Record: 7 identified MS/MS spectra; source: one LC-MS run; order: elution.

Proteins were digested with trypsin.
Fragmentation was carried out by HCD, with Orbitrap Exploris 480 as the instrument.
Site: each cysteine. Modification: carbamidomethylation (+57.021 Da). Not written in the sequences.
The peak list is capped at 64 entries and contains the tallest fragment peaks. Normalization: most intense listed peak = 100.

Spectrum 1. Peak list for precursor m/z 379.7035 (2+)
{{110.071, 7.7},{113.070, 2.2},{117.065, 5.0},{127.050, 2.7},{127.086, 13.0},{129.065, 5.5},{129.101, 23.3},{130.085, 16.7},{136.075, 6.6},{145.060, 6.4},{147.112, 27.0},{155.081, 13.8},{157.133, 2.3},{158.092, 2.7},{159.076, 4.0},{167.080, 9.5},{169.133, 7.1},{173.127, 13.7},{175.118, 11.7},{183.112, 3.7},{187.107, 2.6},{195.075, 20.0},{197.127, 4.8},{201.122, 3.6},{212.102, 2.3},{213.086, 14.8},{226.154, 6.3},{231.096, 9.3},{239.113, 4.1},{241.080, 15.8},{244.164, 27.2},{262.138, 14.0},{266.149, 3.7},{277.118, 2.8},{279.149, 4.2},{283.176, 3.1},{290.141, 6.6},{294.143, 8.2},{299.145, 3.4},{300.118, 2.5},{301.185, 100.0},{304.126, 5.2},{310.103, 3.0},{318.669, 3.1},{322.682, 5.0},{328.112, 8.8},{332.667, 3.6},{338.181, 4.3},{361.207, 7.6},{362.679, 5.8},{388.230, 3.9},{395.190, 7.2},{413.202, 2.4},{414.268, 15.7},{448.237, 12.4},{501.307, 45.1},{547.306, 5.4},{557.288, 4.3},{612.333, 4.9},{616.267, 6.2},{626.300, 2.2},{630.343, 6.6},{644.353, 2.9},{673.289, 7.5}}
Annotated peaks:
m/z 129.101: y1-H2O
m/z 130.085: y1-NH3
m/z 147.112: y1
m/z 195.075: b2-NH3
m/z 212.102: b2
m/z 262.138: y2
m/z 283.176: a3
m/z 294.143: b3-NH3
m/z 322.682: y6²⁺
m/z 361.207: y3
m/z 448.237: y4
m/z 547.306: y5
m/z 644.353: y6
Candidate sequences: {"NPVSVDK": "high"}
Calculated monoisotopic mass: 757.3970 Da
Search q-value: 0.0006

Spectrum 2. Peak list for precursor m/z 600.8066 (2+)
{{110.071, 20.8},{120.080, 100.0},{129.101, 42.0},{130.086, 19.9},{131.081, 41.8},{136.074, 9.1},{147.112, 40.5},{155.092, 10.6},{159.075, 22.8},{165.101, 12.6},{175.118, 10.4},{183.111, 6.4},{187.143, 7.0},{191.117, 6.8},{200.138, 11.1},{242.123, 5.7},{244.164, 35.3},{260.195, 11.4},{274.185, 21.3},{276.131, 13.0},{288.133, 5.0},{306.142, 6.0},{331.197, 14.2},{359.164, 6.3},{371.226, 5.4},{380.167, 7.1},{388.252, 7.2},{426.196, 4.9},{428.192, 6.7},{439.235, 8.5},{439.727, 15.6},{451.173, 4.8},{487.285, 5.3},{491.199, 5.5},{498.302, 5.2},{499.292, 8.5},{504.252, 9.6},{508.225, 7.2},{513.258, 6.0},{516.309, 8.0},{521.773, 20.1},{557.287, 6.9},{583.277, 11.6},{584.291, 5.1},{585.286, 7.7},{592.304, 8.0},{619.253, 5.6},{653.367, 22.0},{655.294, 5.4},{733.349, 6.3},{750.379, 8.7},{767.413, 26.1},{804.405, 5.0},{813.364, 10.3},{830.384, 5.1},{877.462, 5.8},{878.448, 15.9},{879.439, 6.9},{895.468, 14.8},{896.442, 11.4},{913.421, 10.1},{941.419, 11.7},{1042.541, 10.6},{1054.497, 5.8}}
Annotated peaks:
m/z 110.071: immonium H
m/z 120.080: immonium F
m/z 129.101: y1-H2O
m/z 130.086: y1-NH3
m/z 131.081: a2
m/z 147.112: y1
m/z 159.075: b2
m/z 260.195: y2
m/z 276.131: FQ internal
m/z 288.133: b3-H2O
m/z 306.142: b3
m/z 371.226: y3-NH3
m/z 380.167: QNH internal
m/z 388.252: y3
m/z 439.727: y7-NH3²⁺
m/z 498.302: y4-H2O
m/z 499.292: y4-NH3
m/z 508.225: QNHQ internal
m/z 513.258: y8-NH3²⁺
m/z 516.309: y4
m/z 521.773: y8²⁺
m/z 557.287: y9²⁺
m/z 653.367: y5
m/z 750.379: y6-NH3
m/z 767.413: y6
m/z 813.364: b7
m/z 878.448: y7-NH3
m/z 895.468: y7
m/z 913.421: a8
m/z 941.419: b8
m/z 1042.541: y8
m/z 1054.497: b9
Candidate sequences: {"SAFQNHQQLK": "high"}
Calculated monoisotopic mass: 1199.6047 Da
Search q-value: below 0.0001

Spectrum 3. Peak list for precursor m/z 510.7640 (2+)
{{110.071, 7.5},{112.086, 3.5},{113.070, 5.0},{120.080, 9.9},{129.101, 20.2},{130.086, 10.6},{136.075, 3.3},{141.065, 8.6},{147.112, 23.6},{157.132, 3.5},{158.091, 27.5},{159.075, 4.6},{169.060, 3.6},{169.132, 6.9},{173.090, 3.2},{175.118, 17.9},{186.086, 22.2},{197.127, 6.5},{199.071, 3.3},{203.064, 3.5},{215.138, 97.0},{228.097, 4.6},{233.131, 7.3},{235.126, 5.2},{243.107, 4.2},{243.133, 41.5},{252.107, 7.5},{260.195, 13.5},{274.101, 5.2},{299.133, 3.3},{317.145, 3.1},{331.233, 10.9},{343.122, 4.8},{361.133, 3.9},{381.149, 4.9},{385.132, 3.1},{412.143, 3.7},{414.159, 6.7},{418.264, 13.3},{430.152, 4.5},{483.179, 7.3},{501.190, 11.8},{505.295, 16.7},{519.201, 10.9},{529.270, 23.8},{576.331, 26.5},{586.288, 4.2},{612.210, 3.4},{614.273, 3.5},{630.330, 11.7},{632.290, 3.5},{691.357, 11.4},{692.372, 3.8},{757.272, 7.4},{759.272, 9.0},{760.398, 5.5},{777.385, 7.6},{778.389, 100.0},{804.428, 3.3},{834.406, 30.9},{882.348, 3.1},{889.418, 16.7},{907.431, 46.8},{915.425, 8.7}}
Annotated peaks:
m/z 129.101: y1-H2O
m/z 130.086: y1-NH3
m/z 141.065: AS-H2O internal
m/z 147.112: y1
m/z 159.075: AS internal
m/z 203.064: SD internal
m/z 215.138: a2
m/z 243.133: b2
m/z 260.195: y2
m/z 274.101: SDA internal
m/z 317.145: ASSA internal
m/z 331.233: y3
m/z 361.133: SDAS internal
m/z 418.264: y4
m/z 505.295: y5
m/z 576.331: y6
m/z 691.357: y7
m/z 778.389: y8
m/z 889.418: y9-H2O
m/z 907.431: y9
Candidate sequences: {"IESDASSALK": "fairly high"}
Calculated monoisotopic mass: 1019.5135 Da
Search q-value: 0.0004

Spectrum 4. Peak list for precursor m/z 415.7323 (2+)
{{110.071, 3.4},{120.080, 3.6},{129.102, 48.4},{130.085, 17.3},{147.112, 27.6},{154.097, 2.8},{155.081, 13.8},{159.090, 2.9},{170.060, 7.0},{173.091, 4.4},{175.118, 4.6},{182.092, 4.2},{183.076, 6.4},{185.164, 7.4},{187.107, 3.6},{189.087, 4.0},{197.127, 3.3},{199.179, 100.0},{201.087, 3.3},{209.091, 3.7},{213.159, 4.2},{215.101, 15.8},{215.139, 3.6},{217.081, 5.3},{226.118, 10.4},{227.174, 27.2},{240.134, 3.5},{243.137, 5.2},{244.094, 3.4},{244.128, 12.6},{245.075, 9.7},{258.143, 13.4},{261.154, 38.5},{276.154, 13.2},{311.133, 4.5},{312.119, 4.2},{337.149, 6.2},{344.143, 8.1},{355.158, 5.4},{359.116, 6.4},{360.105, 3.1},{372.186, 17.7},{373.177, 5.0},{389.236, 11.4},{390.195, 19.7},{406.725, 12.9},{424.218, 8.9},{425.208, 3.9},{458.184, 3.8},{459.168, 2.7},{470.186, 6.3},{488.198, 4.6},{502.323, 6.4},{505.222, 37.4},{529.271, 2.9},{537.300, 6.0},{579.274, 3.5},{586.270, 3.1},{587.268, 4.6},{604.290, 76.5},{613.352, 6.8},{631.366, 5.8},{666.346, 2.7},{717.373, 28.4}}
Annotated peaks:
m/z 129.102: y1-H2O
m/z 130.085: y1-NH3
m/z 147.112: y1
m/z 185.164: LV-CO internal
m/z 187.107: VD-CO internal
m/z 199.179: a2
m/z 213.159: LV internal
m/z 215.101: VD internal
m/z 217.081: DE-CO internal
m/z 227.174: b2
m/z 244.094: EN internal
m/z 244.128: y2-NH3
m/z 245.075: DE internal
m/z 261.154: y2
m/z 344.143: VDE internal
m/z 359.116: DEN internal
m/z 372.186: y3-H2O
m/z 390.195: y3
m/z 406.725: prec-H2O²⁺
m/z 458.184: VDEN internal
m/z 488.198: y4-NH3
m/z 505.222: y4
m/z 587.268: y5-NH3
m/z 604.290: y5
m/z 666.346: b6-H2O
m/z 717.373: y6
Candidate sequences: {"LLVDENK": "high"}
Calculated monoisotopic mass: 829.4545 Da
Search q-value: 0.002

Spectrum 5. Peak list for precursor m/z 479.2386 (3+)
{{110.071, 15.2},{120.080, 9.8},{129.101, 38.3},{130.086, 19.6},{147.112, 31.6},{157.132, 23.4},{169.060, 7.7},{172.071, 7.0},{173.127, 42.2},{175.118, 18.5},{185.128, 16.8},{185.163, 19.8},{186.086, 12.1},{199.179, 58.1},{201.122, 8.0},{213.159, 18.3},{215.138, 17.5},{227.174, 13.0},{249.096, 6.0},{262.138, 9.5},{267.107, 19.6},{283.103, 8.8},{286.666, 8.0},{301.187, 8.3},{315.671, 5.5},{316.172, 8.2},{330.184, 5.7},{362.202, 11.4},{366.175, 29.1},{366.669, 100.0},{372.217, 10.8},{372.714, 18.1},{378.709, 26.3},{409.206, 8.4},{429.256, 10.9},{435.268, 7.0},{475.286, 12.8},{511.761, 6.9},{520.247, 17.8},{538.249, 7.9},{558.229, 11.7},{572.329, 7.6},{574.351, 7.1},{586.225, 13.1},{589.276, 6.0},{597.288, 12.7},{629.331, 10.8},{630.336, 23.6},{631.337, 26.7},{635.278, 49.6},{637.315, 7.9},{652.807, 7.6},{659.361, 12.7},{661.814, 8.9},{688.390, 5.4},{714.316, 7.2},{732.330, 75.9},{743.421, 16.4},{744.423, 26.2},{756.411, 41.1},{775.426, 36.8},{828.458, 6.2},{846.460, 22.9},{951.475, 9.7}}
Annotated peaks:
m/z 120.080: immonium F
m/z 129.101: y1-H2O
m/z 130.086: y1-NH3
m/z 147.112: y1
m/z 215.138: a2
m/z 262.138: y2
m/z 409.206: y3
m/z 511.761: y9²⁺
m/z 538.249: y4
m/z 597.288: y11²⁺
m/z 637.315: y5
m/z 652.807: y12-H2O²⁺
m/z 661.814: y12²⁺
m/z 951.475: y8
Candidate sequences: {"IEGNAGEKVEFDK": "fairly high"}
Calculated monoisotopic mass: 1434.6991 Da
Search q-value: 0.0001

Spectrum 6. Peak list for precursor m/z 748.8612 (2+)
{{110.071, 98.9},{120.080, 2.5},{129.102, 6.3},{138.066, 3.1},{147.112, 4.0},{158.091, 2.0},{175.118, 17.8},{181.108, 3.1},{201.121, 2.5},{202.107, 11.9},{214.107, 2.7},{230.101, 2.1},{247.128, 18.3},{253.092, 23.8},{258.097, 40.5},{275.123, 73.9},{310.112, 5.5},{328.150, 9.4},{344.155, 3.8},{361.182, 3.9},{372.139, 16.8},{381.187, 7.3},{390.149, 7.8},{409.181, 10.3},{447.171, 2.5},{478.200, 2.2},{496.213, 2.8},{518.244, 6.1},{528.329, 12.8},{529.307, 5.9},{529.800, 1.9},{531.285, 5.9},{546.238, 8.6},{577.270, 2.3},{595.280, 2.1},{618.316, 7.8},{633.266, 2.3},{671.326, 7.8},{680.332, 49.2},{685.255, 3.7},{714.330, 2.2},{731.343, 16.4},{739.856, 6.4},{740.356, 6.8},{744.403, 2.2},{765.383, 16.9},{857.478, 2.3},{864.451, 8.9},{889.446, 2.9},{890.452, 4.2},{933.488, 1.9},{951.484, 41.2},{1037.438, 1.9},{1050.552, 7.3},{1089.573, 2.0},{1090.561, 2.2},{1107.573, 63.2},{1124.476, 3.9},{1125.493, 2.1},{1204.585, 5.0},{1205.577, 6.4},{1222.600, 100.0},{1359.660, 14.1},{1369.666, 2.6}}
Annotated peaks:
m/z 110.071: immonium H
m/z 120.080: immonium F
m/z 158.091: y1-NH3
m/z 175.118: y1
m/z 247.128: a2
m/z 253.092: HD internal
m/z 275.123: b2
m/z 310.112: HDG internal
m/z 344.155: y3-NH3
m/z 361.182: y3
m/z 372.139: b3-H2O
m/z 390.149: b3
m/z 409.181: HDGV internal
m/z 447.171: b4
m/z 518.244: a5
m/z 531.285: y5
m/z 546.238: b5
m/z 618.316: y6
m/z 633.266: b6
m/z 671.326: y13-H2O²⁺
m/z 680.332: y13²⁺
m/z 714.330: b7-H2O
m/z 739.856: prec-H2O²⁺
m/z 740.356: prec-H2O²⁺ iso1
m/z 765.383: y7
m/z 864.451: y8
m/z 951.484: y9
m/z 1050.552: y10
m/z 1107.573: y11
m/z 1204.585: y12-H2O
m/z 1205.577: y12-NH3
m/z 1222.600: y12
m/z 1359.660: y13
Candidate sequences: {"HHDGVSVFSGIGER": "high"}
Calculated monoisotopic mass: 1495.7168 Da
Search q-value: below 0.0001

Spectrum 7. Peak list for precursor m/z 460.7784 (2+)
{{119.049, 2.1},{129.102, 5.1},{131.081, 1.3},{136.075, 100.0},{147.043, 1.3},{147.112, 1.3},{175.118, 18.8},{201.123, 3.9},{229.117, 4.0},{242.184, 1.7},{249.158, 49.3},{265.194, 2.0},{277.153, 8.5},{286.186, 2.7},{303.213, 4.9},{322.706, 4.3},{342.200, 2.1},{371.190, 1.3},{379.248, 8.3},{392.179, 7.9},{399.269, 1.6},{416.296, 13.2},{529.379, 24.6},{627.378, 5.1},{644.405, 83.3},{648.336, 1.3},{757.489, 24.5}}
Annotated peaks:
m/z 136.075: immonium Y
m/z 175.118: y1
m/z 201.123: LD-CO internal
m/z 229.117: LD internal
m/z 242.184: LK internal
m/z 249.158: a2
m/z 265.194: y4²⁺
m/z 277.153: b2
m/z 286.186: y2-NH3
m/z 303.213: y2
m/z 322.706: y5²⁺
m/z 342.200: LDI internal
m/z 379.248: y6²⁺
m/z 392.179: b3
m/z 399.269: y3-NH3
m/z 416.296: y3
m/z 529.379: y4
m/z 627.378: y5-NH3
m/z 644.405: y5
m/z 757.489: y6
Candidate sequences: {"YLDILKR": "high"}
Calculated monoisotopic mass: 919.5491 Da
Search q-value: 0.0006